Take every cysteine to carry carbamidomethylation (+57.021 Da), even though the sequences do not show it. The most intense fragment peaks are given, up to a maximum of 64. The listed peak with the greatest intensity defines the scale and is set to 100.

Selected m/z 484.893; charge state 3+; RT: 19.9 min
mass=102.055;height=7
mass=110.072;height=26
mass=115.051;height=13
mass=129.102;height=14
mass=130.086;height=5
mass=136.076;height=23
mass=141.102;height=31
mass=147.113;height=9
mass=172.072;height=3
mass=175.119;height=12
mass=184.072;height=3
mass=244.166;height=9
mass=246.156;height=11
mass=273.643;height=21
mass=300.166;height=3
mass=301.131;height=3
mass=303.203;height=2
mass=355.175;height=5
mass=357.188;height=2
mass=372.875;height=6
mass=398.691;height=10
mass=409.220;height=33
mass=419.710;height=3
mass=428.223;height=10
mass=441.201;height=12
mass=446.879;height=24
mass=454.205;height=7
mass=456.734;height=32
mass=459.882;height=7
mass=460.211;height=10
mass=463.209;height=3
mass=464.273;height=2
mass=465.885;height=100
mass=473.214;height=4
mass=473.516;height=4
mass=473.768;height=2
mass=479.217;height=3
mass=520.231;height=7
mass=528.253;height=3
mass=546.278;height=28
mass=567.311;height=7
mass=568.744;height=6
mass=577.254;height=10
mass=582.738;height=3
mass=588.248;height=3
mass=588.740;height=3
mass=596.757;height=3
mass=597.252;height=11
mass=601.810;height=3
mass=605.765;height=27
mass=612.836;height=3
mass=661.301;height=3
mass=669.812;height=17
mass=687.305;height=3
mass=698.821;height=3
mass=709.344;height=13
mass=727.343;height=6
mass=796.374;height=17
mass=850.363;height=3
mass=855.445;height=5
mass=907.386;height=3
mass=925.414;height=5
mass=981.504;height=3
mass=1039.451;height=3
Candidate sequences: {"K(+114.04)GNNESYHYAR": "99%"}
Mods: a diglycine remnant of ubiquitin on K1
Chemical formula: C61H89N21O21
Share of listed intensity explained: 44%
Backbone bonds with an ion: 10 of 10
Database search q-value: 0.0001
Measured neutral mass: 1451.657 Da
Order not shown by the fragments: none
Fragment annotation: imm(E) at 102.06; imm(H) at 110.07; imm(Y) at 136.08; internal GN at 172.07; y1 at 175.12; y2 at 246.16; y4 2+ at 273.64; b2 at 300.17; internal YH at 301.13; y5 2+ at 355.18; y6 2+ at 398.69; y3 at 409.22; y7 2+ at 463.21; prec-NH3 3+ at 479.22; y8 2+ at 520.23; b4 at 528.25; y4 at 546.28; y9-NH3 2+ at 568.74; y9 2+ at 577.25; y10-H2O 2+ at 596.76; y10-NH3 2+ at 597.25; y10 2+ at 605.77; y5 at 709.34; y6 at 796.37; b7 at 907.39; y7 at 925.41; y8 at 1039.45

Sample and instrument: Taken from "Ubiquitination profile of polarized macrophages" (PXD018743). The biological source of the sample is Mus musculus. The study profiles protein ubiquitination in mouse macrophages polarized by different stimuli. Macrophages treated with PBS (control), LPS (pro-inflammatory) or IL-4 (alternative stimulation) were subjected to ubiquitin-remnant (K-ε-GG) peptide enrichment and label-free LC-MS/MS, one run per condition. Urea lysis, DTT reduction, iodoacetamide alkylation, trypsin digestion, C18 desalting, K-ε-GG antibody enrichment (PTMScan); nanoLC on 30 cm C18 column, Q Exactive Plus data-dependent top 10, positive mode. Digestion: trypsin. Fragmentation | HCD.